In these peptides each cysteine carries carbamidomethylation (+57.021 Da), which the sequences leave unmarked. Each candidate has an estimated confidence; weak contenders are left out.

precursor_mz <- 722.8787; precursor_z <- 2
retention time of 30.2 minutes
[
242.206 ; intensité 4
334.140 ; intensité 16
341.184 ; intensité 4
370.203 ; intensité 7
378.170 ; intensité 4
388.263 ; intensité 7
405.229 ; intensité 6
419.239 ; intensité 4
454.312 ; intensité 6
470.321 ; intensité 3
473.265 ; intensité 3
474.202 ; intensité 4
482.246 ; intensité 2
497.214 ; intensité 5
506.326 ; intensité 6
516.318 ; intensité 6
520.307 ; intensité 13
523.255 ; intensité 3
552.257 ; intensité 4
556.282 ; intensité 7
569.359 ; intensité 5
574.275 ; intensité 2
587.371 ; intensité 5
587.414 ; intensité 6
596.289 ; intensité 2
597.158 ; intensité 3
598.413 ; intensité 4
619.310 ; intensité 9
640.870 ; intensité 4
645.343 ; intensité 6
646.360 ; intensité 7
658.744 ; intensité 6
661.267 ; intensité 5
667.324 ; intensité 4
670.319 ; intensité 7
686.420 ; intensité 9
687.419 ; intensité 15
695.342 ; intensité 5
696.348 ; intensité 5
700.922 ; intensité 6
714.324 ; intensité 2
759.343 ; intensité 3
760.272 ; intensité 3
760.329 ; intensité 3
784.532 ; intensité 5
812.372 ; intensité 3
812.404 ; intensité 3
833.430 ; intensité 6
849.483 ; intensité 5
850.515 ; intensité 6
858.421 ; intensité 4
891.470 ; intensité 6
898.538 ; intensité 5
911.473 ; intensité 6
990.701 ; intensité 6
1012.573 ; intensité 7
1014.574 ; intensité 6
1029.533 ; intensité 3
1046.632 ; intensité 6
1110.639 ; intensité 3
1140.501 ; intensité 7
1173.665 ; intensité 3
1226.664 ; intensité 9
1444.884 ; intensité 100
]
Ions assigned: 516.318 (y5) | 686.420 (y7 +VA) | 849.483 (y8 +Y) | 1226.664 (y11 +DVY) | 334.140 (b3 +FAD) | 759.343 (b6 +VYY)
Assignment: FADVYYVAPSGKK [very likely, 90%]
Precursor neutral mass: 1443.743 Da

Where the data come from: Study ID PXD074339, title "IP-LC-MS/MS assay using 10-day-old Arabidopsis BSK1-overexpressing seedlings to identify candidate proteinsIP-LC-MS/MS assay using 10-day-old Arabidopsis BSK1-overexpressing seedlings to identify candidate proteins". The sample under study is from Arabidopsis thaliana. Seedling proteins extracted in sucrose/Tris buffer, anti-GFP magnetic bead immunoprecipitation, DTT reduction, iodoacetamide alkylation, trypsin digestion; Easy-nLC 1200 coupled to timsTOF Pro LC-MS/MS. The protein sample was treated with trypsin for digestion. Fragmentation: CID; instrument: timsTOF Pro.